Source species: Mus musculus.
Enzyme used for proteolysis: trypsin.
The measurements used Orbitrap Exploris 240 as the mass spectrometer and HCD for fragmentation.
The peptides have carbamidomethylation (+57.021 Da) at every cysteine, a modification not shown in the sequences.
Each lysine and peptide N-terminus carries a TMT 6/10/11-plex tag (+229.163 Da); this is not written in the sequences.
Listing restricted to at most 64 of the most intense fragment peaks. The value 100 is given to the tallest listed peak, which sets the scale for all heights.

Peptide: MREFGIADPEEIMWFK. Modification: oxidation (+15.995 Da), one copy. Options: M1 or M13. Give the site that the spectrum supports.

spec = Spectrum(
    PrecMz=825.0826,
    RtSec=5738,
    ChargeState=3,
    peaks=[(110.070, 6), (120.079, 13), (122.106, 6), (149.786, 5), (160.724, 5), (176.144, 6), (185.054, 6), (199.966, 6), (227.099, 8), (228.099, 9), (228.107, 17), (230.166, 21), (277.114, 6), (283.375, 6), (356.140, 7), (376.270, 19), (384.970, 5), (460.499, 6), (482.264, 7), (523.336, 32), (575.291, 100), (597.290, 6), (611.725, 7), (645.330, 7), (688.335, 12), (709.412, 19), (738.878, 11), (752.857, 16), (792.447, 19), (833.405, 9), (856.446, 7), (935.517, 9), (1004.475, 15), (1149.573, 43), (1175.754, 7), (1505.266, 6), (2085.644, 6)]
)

Judged by b8²⁺ at 575.291, b11²⁺ at 752.857 and b8 at 1149.573, the fit is to M13 and not to M1. Modification site M13, peptide MREFGIADPEEIM(ox)WFK.

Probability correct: 0.99
What each peak is:
575.291: b8²⁺
1149.573: b8
523.336: y2
230.166: tag ion
709.412: y3
792.447: y4-CH4SO
376.270: y1
752.857: b11²⁺
120.079: immonium F
688.335: b10²⁺
833.405: b5-NH3
227.099: int. PE
856.446: y4
356.140: int. PEE
482.264: b6²⁺
277.114: int. EF